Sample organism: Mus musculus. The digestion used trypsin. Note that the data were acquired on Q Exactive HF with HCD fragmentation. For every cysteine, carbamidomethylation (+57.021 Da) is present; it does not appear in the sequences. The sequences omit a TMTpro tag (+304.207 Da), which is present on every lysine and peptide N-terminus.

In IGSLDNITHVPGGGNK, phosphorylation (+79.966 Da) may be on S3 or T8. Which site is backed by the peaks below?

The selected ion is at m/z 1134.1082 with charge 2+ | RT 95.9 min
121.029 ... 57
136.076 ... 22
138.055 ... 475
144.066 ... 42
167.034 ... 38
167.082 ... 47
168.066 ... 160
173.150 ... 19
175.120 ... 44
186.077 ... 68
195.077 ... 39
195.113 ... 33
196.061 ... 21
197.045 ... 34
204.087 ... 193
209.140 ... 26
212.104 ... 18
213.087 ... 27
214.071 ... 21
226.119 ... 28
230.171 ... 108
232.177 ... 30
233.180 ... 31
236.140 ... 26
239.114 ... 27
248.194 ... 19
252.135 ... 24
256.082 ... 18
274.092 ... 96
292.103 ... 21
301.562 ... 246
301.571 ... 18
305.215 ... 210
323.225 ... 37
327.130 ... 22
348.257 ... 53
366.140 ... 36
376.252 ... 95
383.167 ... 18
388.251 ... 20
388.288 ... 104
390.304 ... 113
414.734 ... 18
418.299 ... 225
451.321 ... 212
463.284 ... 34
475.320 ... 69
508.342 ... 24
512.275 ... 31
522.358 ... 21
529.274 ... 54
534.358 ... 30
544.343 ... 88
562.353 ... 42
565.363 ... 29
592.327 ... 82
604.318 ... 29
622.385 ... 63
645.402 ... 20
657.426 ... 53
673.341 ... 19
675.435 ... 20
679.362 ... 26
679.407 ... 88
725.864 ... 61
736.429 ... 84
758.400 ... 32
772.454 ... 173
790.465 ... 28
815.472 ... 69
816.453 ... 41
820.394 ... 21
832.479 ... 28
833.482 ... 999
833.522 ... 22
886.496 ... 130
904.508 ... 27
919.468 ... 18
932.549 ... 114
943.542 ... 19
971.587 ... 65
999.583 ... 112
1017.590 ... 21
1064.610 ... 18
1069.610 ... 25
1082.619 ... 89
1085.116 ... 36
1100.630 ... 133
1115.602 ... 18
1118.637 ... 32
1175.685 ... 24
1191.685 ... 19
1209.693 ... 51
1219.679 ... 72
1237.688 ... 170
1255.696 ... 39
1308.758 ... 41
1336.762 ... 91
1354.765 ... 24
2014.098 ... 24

b3+ at 562.353, b5+ at 790.465 and b6+ at 904.508 can be explained by T8 but not by S3. The modification is on T8: IGSLDNIT[Phospho]HVPGGGNK.

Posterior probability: 98%
Peak identities: 451.321 -> y1+ +K | 565.363 -> y2+ +N | 622.385 -> y3+ +G | 679.407 -> y4+ +G | 736.429 -> y5+ +G | 833.482 -> y6+ +P | 932.549 -> y7+ +V | 1069.610 -> y8+ +H | 418.299 -> b1+ +I | 475.320 -> b2+ +G | 562.353 -> b3+ +S | 675.435 -> b4+ +L | 790.465 -> b5+ +D | 904.508 -> b6+ +N | 1017.590 -> b7+ +I | 816.453 -> y6-NH3+ | 544.343 -> b3-H2O+ | 657.426 -> b4-H2O+ | 772.454 -> b5-H2O+ | 886.496 -> b6-H2O+ | 999.583 -> b7-H2O+ | 1100.630 -> b8-H3PO4+ | 1237.688 -> b9-H3PO4+ | 1336.762 -> b10-H3PO4+ | 390.304 -> a1+ | 534.358 -> a3+ | 1085.116 -> precursor-H3PO4++ | 212.104 -> PGG internal | 383.167 -> PGGGN internal | 305.215 -> tag ion